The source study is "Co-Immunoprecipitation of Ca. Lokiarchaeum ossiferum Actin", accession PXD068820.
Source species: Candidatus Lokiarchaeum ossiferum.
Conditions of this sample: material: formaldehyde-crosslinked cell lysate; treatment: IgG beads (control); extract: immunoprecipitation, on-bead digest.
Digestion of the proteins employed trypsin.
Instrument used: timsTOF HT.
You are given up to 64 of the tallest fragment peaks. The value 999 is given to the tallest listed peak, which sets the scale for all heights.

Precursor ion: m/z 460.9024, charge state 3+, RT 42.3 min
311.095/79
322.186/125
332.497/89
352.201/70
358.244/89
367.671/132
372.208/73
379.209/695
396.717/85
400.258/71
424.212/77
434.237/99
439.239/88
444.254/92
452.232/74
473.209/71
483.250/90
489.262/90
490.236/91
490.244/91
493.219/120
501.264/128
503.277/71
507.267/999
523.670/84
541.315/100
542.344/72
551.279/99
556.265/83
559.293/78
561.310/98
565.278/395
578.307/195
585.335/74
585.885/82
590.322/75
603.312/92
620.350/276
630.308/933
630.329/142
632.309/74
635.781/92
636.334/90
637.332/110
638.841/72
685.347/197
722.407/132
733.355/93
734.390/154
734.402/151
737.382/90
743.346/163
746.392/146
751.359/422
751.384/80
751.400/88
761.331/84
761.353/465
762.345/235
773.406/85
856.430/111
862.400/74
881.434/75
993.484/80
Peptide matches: {"DSGKLEMLQGFR": "firm"}
Chemical formula: C59H97N17O19S; Monoisotopic mass: 1379.6867 Da; Precursor error: -1.0 ppm; Share of listed intensity explained: 44%; Bond coverage: 7 of 11; Observed mass: 1379.685 Da
Ion assignments: 507.267 -> y4; 630.308 -> b6; 379.209 -> y3; 761.353 -> b7; 620.350 -> y5; 743.346 -> b7-H2O; 501.264 -> b5; 322.186 -> y2; 856.430 -> b8-H2O; 561.310 -> y9++; 733.355 -> a7; 490.244 -> y4-NH3; 483.250 -> b5-H2O; 751.400 -> y6